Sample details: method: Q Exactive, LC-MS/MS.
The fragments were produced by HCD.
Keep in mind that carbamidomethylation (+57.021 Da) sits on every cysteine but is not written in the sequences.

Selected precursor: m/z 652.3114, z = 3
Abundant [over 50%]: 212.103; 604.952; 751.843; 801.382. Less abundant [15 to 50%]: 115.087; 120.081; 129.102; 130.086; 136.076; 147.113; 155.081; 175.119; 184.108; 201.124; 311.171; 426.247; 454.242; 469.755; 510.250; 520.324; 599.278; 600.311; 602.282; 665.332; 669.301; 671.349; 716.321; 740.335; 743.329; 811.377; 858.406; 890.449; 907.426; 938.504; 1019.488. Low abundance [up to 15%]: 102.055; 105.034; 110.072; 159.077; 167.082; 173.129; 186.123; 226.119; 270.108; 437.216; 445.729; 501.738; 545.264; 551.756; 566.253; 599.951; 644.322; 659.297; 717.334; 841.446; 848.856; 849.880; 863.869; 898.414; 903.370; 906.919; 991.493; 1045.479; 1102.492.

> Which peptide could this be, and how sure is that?
#1 AAPNVANNTGPHAASCFGAK - 99%

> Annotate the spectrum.
| m/z | ion |
|---|---|
| 147.113 | y1 |
| 669.301 | y6 |
| 740.335 | y7 |
| 811.377 | y8 |
| 1045.479 | y10 |
| 1102.492 | y11 |
| 551.756 | y11^2+ |
| 602.282 | y12^2+ |
| 659.297 | y13^2+ |
| 716.321 | y14^2+ |
| 751.843 | y15^2+ |
| 801.382 | y16^2+ |
| 858.406 | y17^2+ |
| 906.919 | y18^2+ |
| 604.952 | y18^3+ |
| 129.102 | y1-H2O |
| 130.086 | y1-NH3 |
| 201.124 | y2-NH3 |
| 743.329 | y15-NH3^2+ |
| 849.880 | y17-NH3^2+ |
| 898.414 | y18-NH3^2+ |
| 115.087 | a2 |
| 311.171 | int(PNV) |
| 110.072 | immonium H |
| 120.081 | immonium F |
| 907.426 | y18^2+ isotope |